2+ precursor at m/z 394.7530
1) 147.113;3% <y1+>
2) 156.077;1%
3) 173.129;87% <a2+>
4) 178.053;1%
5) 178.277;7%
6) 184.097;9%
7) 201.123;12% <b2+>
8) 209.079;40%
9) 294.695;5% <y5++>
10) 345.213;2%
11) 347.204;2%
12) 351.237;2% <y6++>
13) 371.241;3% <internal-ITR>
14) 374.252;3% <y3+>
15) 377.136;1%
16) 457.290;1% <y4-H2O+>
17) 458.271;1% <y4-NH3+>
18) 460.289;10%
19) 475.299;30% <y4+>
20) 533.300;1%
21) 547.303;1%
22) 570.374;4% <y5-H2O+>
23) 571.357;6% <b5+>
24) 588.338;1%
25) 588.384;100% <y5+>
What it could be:
1. SIITRAK (firm)
Modifications: none
Matched intensity: 77%
Bonds covered: 6 of 6
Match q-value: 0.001
Species: Mus musculus
Measured neutral mass: 787.491 Da

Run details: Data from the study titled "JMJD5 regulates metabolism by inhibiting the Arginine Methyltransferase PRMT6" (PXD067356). Species listed for the study: Homo sapiens and Mus musculus. Recorded for this sample: genotype: JMJD5 catalytically dead mutant. Protease: trypsin. Mass spectrometer Orbitrap Fusion Lumos, fragmentation HCD.